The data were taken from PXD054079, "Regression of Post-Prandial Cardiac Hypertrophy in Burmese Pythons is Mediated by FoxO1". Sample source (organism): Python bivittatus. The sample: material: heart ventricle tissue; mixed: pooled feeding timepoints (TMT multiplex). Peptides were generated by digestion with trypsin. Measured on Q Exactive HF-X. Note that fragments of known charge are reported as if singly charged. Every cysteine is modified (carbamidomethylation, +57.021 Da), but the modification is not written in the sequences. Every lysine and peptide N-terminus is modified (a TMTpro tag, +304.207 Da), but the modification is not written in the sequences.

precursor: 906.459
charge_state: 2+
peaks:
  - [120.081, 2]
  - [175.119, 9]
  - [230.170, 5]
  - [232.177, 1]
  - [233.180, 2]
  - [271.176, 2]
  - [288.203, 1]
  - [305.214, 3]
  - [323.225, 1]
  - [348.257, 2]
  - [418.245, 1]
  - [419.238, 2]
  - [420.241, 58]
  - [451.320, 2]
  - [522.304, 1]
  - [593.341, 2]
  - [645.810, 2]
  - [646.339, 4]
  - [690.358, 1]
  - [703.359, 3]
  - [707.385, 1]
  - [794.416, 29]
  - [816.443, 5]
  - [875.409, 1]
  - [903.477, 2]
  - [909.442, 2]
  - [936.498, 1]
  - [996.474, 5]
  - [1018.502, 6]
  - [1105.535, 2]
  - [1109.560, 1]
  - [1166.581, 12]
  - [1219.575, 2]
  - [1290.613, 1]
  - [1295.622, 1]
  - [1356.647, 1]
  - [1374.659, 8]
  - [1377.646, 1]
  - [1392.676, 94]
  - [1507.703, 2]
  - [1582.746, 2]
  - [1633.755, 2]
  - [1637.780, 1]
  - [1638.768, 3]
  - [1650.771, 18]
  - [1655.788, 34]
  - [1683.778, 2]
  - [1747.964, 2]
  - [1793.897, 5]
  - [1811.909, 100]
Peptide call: DPEGLSDSNASFLR
Est. probability: 99%
Modified residues: only the fixed ones | Formula: C71[13C]7H123N19[15N]2O28 | Share of listed intensity explained: 80% | Protein: Ankyrin-2-like (LOC103054005, A0A9F2QYI6) | Location: 41-54 | Species: Python bivittatus | Measured neutral mass: 1810.903 Da | Order taken from the database: none
Fragment assignments: 1811.91 prec; 1392.68 y13; 420.24 b1; 794.42 y7; 1166.58 y11; 175.12 y1; 1374.66 y13-H2O; 1018.50 b7; 816.44 b5; 996.47 y9; 646.34 b3; 305.21 intact tag; 703.36 b4; 909.44 y8; 903.48 b6; 271.18 y2-NH3; 1219.58 b9; 593.34 y5; 120.08 Imm-F; 1105.54 b8; 522.30 y4; 1109.56 y10; 1295.62 y12; 1290.61 b10; 707.39 y6; 288.20 y2; 1377.65 b11; 690.36 y6-NH3; 418.25 y3-NH3